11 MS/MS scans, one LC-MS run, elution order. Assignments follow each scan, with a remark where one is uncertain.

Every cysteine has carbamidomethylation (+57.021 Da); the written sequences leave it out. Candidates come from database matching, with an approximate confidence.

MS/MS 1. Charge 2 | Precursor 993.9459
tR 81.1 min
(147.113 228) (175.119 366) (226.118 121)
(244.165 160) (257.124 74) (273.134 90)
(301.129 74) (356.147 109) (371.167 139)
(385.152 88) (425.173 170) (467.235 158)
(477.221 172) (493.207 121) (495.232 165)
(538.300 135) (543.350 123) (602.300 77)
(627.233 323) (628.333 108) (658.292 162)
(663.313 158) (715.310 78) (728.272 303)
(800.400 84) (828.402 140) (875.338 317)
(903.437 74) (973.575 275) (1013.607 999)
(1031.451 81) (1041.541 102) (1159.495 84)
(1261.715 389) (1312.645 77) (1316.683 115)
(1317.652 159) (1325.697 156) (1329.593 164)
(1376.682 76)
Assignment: ANATHYGLGAGVFTSDM(+31.99)DK
Reliability: 90%
Formula: C84H127N23O31S
Share of listed intensity explained: 39%
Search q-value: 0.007
Fragment ions:
  147.11 y1
  257.12 b3
  425.17 y3
  467.24 a5
  477.22 b5-18
  495.23 b5
  627.23 y5
  658.29 b6
  715.31 b7
  728.27 y6
  800.40 a8
  828.40 b8
  875.34 y7
  1031.45 y9
  1159.50 y11
  1329.59 y13

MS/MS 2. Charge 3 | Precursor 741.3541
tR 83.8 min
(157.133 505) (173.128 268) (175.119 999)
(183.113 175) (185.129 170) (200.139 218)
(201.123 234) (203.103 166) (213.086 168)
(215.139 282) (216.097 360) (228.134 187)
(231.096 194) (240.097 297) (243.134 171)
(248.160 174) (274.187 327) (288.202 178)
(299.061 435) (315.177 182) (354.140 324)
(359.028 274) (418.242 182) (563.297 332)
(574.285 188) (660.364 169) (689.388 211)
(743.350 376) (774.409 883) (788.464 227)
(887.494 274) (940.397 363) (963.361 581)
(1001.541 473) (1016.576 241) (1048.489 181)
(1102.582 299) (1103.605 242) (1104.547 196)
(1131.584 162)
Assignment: unidentified

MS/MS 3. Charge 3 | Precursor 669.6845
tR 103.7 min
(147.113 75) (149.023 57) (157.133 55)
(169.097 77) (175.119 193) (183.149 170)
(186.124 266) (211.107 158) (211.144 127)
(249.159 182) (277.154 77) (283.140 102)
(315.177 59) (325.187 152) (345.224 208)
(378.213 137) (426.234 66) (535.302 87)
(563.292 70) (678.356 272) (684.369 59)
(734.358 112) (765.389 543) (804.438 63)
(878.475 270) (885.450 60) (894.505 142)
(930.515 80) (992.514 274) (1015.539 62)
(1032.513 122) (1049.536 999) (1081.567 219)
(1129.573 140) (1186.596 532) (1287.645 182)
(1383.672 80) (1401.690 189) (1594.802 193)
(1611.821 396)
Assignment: LN(-17.03)GKPLNTHGNLSGFEGLR
Reliability: 60%
Could also be: something unlisted (confidence 40%)
Fragment ions:
  175.12 y1
  183.15 internal-PL-28
  186.12 internal-GK
  211.11 b2
  211.14 internal-PL
  283.14 internal-N(-17.03)GK
  325.19 internal-PLN
  345.22 y3
  378.21 b4-18
  426.23 internal-PLNT
  563.29 internal-PLNTH
  678.36 y6
  765.39 y7
  878.48 y8
  992.51 y9
  1015.54 b10
  1032.51 y10-17
  1049.54 y10
  1129.57 b11
  1186.60 y11
  1287.65 y12
  1383.67 y13-18
  1401.69 y13
  1594.80 y15-17
  1611.82 y15

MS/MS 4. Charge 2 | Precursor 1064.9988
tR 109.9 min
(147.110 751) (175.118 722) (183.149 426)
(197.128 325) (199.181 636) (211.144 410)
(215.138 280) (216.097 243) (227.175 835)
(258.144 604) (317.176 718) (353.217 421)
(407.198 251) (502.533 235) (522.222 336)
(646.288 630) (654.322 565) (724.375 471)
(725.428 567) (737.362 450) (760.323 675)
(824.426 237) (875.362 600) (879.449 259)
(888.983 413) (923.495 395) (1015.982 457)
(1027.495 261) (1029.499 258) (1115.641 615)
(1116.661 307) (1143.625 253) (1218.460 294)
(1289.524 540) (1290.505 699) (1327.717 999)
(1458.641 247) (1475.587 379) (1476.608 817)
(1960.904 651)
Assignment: LIIWQSVANNDN(+0.98)NNNENR
Reliability: 50%
Could also be: LIIWQSVANNDNN(+0.98)NNENR (confidence 30%); something unlisted (confidence 20%)
Too few site-determining ions to place the modification firmly.
Fragment ions for the first candidate:
  175.12 y1
  199.18 a2
  227.18 b2
  258.14 internal-SVA
  646.29 y5
  760.32 y6
  875.36 y7
  1218.46 y10
  1289.52 y11
  1475.59 y13

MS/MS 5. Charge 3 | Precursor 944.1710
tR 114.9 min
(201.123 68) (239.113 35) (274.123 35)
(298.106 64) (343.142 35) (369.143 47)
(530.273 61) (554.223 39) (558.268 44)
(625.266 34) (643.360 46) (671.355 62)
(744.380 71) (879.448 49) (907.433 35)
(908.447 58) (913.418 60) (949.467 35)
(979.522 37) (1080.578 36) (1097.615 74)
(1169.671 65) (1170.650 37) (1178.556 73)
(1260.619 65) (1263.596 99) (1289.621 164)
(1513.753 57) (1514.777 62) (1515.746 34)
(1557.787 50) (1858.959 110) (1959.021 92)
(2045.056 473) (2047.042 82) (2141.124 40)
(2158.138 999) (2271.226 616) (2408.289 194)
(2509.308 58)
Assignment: VGYTHLLSVTQVPVRPFTHTQYER with an M+2 precursor
Reliability: 90%
Formula: C129H198N36O36
Share of listed intensity explained: 69%
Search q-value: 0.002
Protein's organism: Schistosoma mansoni
Fragment ions:
  201.12 internal-LS
  239.11 internal-TH
  530.27 a5
  558.27 b5
  643.36 a6
  671.36 b6
  879.45 y14^2
  979.52 y16^2
  1178.56 y9
  1513.75 y12-17
  1858.96 y15
  2045.06 y17
  2141.12 y18-17
  2158.14 y18
  2271.23 y19
  2408.29 y20
  2509.31 y21

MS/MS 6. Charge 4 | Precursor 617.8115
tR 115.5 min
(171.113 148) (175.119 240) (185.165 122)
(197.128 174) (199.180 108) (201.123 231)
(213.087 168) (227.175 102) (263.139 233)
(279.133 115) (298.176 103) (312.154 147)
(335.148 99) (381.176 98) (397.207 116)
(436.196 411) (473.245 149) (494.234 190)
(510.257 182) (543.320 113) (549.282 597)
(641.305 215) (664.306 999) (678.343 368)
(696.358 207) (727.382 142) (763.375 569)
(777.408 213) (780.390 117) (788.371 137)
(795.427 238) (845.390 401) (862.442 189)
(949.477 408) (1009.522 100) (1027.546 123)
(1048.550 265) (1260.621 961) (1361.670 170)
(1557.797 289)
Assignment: none found

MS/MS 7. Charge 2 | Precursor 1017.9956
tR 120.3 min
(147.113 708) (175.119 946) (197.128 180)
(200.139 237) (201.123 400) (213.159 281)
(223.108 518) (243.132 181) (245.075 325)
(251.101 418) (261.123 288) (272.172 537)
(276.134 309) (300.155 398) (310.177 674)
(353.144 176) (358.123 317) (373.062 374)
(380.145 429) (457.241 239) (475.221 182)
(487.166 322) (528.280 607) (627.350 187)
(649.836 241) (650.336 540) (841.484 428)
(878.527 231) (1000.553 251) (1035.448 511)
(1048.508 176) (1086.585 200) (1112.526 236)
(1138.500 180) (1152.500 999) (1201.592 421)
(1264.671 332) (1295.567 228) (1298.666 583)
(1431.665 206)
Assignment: SAFQQN(+0.98)KDDPYLVAFYK
Reliability: 55%
Could also be: SAFQQ(+0.98)NKDDPYLVAFYK (confidence 20%); SAFQ(+0.98)QNKDDPYLVAFYK (confidence 15%)
Too few site-determining ions to place the modification firmly.
Protein's organism: Schistosoma mansoni
Fragment ions for the first candidate:
  147.11 y1
  310.18 y2
  457.24 y3
  528.28 y4
  627.35 y5
  1000.55 y8
  1035.45 b9
  1295.57 b11

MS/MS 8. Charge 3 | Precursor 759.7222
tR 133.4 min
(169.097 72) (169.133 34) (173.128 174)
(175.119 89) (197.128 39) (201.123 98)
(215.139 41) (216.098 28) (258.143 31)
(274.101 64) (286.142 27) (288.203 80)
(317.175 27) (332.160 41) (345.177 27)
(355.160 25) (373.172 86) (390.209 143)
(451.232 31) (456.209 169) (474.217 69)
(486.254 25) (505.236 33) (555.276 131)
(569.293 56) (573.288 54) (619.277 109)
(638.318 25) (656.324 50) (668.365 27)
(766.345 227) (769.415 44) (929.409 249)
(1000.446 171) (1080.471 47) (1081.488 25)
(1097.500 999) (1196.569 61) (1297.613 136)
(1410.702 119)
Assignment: SRYPHKPEINSTTHPGADLR with an M+1 precursor
Reliability: 60%
Could also be: SINPDNVTPSKRIQYM(+15.99)ELR (confidence 10%); something unlisted (confidence 30%)
More than one sequence is compatible with the scan.
Fragment ions for the first candidate:
  175.12 y1
  288.20 y2
  486.25 b4-18
  769.42 b6
  1410.70 b12

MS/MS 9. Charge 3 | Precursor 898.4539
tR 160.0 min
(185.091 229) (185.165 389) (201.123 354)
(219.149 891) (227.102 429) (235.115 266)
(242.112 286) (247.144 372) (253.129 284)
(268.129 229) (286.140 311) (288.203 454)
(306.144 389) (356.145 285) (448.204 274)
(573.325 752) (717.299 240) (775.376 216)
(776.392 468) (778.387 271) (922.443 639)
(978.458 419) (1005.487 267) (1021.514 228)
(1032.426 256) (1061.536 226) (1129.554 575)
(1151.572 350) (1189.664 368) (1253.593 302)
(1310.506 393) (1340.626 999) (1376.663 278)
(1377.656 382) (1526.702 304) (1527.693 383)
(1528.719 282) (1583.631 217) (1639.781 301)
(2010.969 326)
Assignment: unknown

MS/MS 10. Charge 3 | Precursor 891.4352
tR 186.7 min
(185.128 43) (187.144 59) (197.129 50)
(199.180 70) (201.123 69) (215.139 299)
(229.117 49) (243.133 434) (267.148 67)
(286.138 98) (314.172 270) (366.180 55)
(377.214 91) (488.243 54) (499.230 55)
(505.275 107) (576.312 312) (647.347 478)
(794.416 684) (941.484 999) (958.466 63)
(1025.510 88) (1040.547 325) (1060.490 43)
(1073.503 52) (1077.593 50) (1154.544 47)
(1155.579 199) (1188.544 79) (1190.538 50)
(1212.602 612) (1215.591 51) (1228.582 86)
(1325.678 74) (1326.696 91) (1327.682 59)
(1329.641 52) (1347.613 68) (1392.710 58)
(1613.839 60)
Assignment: LEAMDN(+0.98)GKTVESALGDVFFAAQTTR
Reliability: 85%
Could also be: something unlisted (confidence 15%)
Formula: C115H182N30O41S
Share of listed intensity explained: 83%
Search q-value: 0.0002
Fragment ions:
  185.13 internal-AL
  201.12 internal-TV
  215.14 a2
  229.12 internal-VE
  243.13 b2
  286.14 internal-LGD
  314.17 b3
  366.18 internal-FFA
  377.21 y3
  488.24 y4-17
  505.28 y4
  576.31 y5
  647.35 y6
  794.42 y7
  941.48 y8
  1040.55 y9
  1060.49 b10
  1155.58 y10
  1190.54 b23-17^2
  1212.60 y11
  1215.59 y23^2
  1325.68 y12
  1347.61 b13

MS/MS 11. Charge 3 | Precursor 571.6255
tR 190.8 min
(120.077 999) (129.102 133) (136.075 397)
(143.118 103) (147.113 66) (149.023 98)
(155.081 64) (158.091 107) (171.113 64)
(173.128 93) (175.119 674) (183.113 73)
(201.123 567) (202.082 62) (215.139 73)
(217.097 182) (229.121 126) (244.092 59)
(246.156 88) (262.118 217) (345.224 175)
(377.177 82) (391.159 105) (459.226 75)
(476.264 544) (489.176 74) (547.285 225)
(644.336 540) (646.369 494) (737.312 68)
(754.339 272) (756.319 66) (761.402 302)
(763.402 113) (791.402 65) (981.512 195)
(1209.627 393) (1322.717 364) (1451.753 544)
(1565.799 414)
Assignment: FNEILDVVDGIMVAR + a sodium ion in place of a proton (+21.982 Da) (site open)
Reliability: 90%
Protein's organism: Schistosoma mansoni
Fragment ions:
  143.12 internal-GI-28
  158.09 y1-17
  171.11 internal-GI
  175.12 y1
  244.09 internal-NE
  246.16 y2
  262.12 b2
  345.22 y3
  391.16 b3
  476.26 y4
  646.37 y6
  737.31 b6-17
  754.34 b6
  761.40 y7
  1209.63 y11
  1322.72 y12
  1451.75 y13
  1565.80 y14

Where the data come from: The sample under study is from Schistosoma mansoni. Conditions of this sample: material: male posterior third (back end); time: adult, 45 days after mouse infection; sex: male. Digestion was done with trypsin.